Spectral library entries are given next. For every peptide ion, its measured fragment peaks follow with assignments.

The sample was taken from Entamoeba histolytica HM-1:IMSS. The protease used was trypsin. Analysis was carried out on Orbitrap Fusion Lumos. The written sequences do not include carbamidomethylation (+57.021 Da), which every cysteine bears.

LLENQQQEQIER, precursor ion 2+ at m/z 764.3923
175.119 40 y1
199.180 100 a2
215.139 6 LE-CO internal
226.082 16 EN-H2O internal
227.175 60 b2
243.108 11 NQ internal
243.133 12 LE internal
244.093 8 EN internal
244.213 81
249.123 5
257.125 9 QQ internal
258.144 10
267.134 7
276.156 9
284.103 6
300.203 20
301.130 23
304.162 37 y2
337.114 7
354.141 12 ENQ-H2O internal
356.219 10 b3
357.177 6 LEN internal
371.167 7 NQQ internal
372.152 6 ENQ internal
392.196 10
417.246 32 y3
423.225 12
465.235 37
470.262 8 b4
482.198 5
485.238 5 LENQ internal
487.287 5
520.760 8 y8-H2O(2+)
545.304 36 y4
581.294 6 b5-NH3
598.319 8 b5
656.335 6 y5-H2O
674.346 51 y5
700.365 6
722.873 20
755.343 6
784.391 6 y6-H2O
785.378 14 y6-NH3
802.405 78 y6
895.425 6
912.447 11 y7-H2O
913.437 21 y7-NH3
930.463 81 y7
1041.497 20 y8-NH3
1058.521 39 y8
1104.473 23
1155.538 12 y9-NH3
1172.565 78 y9
1183.533 6
1251.547 7
1283.483 11
1284.602 21
1285.581 8
1301.607 77 y10
1312.574 9
1380.597 7
1381.588 7
1414.694 6 y11
1425.664 9
P(correct): 0.99